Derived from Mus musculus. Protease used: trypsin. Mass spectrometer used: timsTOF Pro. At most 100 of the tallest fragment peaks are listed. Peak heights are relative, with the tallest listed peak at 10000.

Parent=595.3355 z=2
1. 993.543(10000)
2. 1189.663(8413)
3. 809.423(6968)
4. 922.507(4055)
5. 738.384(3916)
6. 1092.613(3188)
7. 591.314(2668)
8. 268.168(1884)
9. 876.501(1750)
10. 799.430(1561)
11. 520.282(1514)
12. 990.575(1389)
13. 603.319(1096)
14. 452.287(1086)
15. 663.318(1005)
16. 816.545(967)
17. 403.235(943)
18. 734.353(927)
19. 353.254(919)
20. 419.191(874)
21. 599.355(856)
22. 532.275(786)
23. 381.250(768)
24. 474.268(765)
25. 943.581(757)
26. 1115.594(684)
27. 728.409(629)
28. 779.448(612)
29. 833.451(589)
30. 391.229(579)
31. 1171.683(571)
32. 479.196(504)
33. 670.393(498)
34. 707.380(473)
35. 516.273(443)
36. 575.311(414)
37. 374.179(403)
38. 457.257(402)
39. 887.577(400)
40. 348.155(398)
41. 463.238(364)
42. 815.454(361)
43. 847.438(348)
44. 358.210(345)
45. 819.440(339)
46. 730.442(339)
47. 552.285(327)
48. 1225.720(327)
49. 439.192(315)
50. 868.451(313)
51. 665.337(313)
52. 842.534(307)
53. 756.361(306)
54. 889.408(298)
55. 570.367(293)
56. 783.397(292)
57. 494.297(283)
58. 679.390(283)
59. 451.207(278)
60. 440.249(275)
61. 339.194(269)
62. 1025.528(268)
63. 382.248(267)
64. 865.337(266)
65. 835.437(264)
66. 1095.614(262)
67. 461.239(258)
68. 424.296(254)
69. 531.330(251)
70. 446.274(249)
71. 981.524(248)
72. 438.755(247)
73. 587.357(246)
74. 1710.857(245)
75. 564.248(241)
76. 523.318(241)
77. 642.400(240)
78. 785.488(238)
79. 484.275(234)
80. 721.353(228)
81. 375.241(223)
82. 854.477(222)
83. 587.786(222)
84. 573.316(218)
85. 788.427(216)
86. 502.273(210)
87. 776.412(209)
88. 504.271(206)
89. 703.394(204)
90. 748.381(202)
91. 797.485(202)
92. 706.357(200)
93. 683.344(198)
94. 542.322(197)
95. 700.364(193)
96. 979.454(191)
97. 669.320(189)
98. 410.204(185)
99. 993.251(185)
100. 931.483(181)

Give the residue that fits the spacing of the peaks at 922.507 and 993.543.
The spacing comes out at 71.036. That corresponds to alanine (A), residue mass 71.037.

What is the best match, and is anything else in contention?
PVALAFAEMLK, probability 99%

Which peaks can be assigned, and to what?
520.282 [y4], 591.314 [y5], 738.384 [y6], 809.423 [y7], 922.507 [y8], 993.543 [y9], 1092.613 [y10], 268.168 [b3], 381.250 [b4], 452.287 [b5], 599.355 [b6], 670.393 [b7], 799.430 [b8], 502.273 [y4-H2O], 721.353 [y6-NH3], 353.254 [a4], 642.400 [a7], 1189.663 [parent], 348.155 [internal FAE], 403.235 [internal ALAF], 419.191 [internal AFAE], 479.196 [internal FAEM]